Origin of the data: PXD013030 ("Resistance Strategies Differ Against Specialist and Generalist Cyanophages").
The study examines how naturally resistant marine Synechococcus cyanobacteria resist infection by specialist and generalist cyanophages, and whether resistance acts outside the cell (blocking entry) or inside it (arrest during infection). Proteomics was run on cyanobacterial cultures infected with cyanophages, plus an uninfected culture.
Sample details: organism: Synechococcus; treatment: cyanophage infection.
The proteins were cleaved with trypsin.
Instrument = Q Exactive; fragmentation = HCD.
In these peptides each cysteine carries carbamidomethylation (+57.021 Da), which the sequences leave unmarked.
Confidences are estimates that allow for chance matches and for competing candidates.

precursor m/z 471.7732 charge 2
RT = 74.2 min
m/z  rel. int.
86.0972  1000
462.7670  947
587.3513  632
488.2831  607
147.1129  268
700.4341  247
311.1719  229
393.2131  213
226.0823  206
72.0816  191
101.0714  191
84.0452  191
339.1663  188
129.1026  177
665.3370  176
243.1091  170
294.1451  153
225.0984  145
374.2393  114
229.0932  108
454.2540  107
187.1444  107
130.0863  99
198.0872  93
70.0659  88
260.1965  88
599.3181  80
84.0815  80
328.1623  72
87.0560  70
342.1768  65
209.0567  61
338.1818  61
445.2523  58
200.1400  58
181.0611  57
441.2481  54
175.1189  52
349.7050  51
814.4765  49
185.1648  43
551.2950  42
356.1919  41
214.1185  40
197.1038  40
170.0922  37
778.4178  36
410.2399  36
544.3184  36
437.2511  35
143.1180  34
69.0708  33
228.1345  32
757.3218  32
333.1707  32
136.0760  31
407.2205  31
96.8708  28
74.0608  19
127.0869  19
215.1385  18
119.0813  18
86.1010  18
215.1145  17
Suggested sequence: QNIVNNIK, near certain
Modifications: none; Chemical formula: C40H71N13O13; Calculated mass: 941.5294 Da; Share of listed intensity explained: 78%; Bond coverage: 7 of 7; Measured neutral mass: 941.532 Da; Order not fixed by the main ion series: none
Fragment ions:
| m/z | ion |
|---|---|
| 147.1129 | y1 |
| 260.1965 | y2 |
| 374.2393 | y3 |
| 488.2831 | y4 |
| 587.3513 | y5 |
| 700.4341 | y6 |
| 814.4765 | y7 |
| 243.1091 | b2 |
| 356.1919 | b3 |
| 129.1026 | y1-H2O |
| 130.0863 | y1-NH3 |
| 225.0984 | b2-H2O |
| 226.0823 | b2-NH3 |
| 338.1818 | b3-H2O |
| 339.1663 | b3-NH3 |
| 437.2511 | b4-H2O |
| 551.2950 | b5-H2O |
| 665.3370 | b6-H2O |
| 778.4178 | b7-H2O |
| 101.0714 | a1 |
| 215.1145 | a2 |
| 462.7670 | prec-H2O 2+ |
| 200.1400 | internal NI-CO |
| 214.1185 | internal VN |
| 228.1345 | internal NI |
| 229.0932 | internal NN |
| 328.1623 | internal VNN |
| 342.1768 | internal NNI |
| 441.2481 | internal NIVN |
| 72.0816 | Imm-V |
| 84.0452 | Imm-Q-NH3 |
| 84.0815 | Imm-K-NH3 |
| 86.0972 | Imm-L/I |
| 87.0560 | Imm-N |